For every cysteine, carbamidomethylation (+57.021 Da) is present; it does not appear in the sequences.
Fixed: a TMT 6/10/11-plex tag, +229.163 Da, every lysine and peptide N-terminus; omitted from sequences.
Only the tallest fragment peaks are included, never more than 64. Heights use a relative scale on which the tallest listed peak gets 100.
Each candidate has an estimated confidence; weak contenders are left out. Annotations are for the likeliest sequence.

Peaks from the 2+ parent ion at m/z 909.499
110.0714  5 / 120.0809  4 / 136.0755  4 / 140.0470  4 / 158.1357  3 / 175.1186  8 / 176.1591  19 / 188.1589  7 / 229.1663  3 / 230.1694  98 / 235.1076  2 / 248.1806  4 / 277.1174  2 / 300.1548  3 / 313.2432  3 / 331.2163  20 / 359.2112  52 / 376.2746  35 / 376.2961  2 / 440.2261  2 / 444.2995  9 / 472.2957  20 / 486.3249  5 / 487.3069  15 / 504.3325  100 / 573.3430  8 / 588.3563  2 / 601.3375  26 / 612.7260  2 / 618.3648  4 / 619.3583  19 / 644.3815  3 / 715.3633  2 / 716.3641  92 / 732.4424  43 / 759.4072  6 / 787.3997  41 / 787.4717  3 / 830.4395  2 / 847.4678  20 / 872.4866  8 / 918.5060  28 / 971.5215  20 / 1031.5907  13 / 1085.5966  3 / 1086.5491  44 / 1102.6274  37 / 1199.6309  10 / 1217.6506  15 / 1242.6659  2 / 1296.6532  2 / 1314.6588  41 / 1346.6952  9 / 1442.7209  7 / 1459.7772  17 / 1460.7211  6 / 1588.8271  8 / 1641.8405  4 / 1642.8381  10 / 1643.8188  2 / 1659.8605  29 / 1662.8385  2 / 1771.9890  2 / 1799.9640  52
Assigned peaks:
| m/z | ion |
|---|---|
| 230.1694 | cleaved tag |
| 300.1548 | internal-DAL |
| 331.2163 | a1+ |
| 359.2112 | b1+ |
| 376.2746 | y1+ |
| 444.2995 | a2+ |
| 472.2957 | b2+ |
| 486.3249 | y2-H2O+ |
| 487.3069 | y2-NH3+ |
| 504.3325 | y2+ |
| 573.3430 | a3+ |
| 601.3375 | b3+ |
| 619.3583 | y3+ |
| 716.3641 | b4+ |
| 732.4424 | y4+ |
| 759.4072 | a5+ |
| 787.3997 | b5+ |
| 830.4395 | y5-NH3+ |
| 847.4678 | y5+ |
| 918.5060 | y6+ |
| 971.5215 | b7+ |
| 1031.5907 | y7+ |
| 1085.5966 | y8-NH3+ |
| 1086.5491 | b8+ |
| 1102.6274 | y8+ |
| 1199.6309 | b9+ |
| 1217.6506 | y9+ |
| 1296.6532 | b10-H2O+ |
| 1314.6588 | b10+ |
| 1346.6952 | y10+ |
| 1442.7209 | b11+ |
| 1459.7772 | y11+ |
Best candidate: ELEDALADLN[Deamidated]QK (99%)
Modifications: deamidation on N10
Elemental formula: C73[13C]8H134N16[15N]2O28
Theoretical neutral mass: 1816.9824 Da
Matched intensity: 80%
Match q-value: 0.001
Precursor neutral mass: 1816.983 Da
Residues the ladder does not order: none

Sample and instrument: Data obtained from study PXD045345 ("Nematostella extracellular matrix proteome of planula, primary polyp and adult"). The specimen is from Nematostella vectensis. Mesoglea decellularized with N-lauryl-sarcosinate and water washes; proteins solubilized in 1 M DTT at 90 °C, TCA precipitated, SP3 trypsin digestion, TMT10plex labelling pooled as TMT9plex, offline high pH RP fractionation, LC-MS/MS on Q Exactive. Conditions of this sample: material: decellularized mesoglea (extracellular matrix). Digestion enzyme: trypsin. Tandem mass spectra were obtained on Q Exactive.